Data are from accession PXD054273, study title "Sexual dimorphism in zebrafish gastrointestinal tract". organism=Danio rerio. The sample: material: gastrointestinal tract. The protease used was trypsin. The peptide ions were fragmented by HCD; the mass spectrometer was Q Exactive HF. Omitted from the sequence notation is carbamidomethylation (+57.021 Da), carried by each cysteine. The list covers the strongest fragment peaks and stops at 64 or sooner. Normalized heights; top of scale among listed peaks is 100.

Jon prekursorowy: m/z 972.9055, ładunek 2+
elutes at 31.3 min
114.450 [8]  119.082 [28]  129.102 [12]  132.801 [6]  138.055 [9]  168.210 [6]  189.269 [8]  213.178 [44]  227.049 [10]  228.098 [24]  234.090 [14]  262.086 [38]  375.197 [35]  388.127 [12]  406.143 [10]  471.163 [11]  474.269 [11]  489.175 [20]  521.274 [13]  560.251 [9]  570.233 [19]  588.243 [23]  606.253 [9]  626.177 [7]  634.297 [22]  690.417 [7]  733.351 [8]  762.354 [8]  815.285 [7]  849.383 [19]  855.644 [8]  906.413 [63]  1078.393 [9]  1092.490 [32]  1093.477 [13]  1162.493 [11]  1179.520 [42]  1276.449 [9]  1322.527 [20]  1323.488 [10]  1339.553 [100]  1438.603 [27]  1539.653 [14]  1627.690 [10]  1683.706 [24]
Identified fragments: y(3) +NNK (375.197), y(4) +V (474.269), y(5) +C (634.297), y(6) +Q (762.354), y(7) +S (849.383), y(8) +G (906.413), y(9) +W (1092.490), y(10) +S (1179.520), y(11) +C (1339.553), y(12) +V (1438.603), y(13) +T (1539.653), y(15) +GS (1683.706), b(2) +TC (262.086), b(4) +GS (406.143), b(6) +TV (606.253), y(1)-H2O (129.102), y(10)-NH3 (1162.493), y(11)-NH3 (1322.527), b(4)-H2O (388.127), b(5)-H2O (489.175), b(6)-H2O (588.243), b(10)-H2O (1078.393), a(2) (234.090)
Interpretation: TCGSTVCSWGSQCVNNK
Certainty: near certain, 99%
Other candidates: none close
Mods: only the fixed ones | Calculated monoisotopic mass: 1943.7924 Da | Error: +2.1 ppm | Share of listed intensity explained: 67% | Source protein: Agrin (agrn, A0A8M9PKT2) | Residues: 608-624 | Organism: Danio rerio | Observed mass: 1943.796 Da